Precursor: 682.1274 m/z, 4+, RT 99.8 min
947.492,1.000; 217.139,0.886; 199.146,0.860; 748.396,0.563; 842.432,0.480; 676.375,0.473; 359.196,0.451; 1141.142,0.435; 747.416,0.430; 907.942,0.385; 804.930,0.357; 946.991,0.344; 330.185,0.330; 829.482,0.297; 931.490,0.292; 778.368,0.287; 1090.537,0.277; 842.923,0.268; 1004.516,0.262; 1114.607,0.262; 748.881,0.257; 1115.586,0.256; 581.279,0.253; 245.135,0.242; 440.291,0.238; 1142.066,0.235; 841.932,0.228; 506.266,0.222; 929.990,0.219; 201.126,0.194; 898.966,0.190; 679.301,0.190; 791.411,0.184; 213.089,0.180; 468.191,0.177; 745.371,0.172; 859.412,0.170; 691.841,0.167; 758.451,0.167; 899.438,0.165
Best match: LSEMPQTHHHALLLLGTVAGIFPDK (90%)
Modified residues: none
Elemental formula: C124H197N33O34S
Error: +14.1 ppm
Matched intensity: 20%
Backbone bonds with an ion: 7 of 24
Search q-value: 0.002
Source protein: HEAT repeat-containing protein 1 (HEATR1, Q9H583)
Order not fixed by the main ion series: L1-S2, E3-L12, L15-V18, G20-I21, P23-K25
Assignments:
y6: 676.375
y3: 359.196
y7: 747.416
b14^2: 804.930
b17-H2O^2: 931.490
y4: 506.266
b2: 201.126
b12^2: 691.841

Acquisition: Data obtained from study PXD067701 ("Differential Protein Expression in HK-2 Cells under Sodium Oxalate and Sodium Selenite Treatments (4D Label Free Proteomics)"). The sample analysed here came from Homo sapiens. Sample details: strain: HK-2; material: cells. The protein sample was treated with trypsin for digestion. MS/MS on Q Exactive, fragmentation by HCD.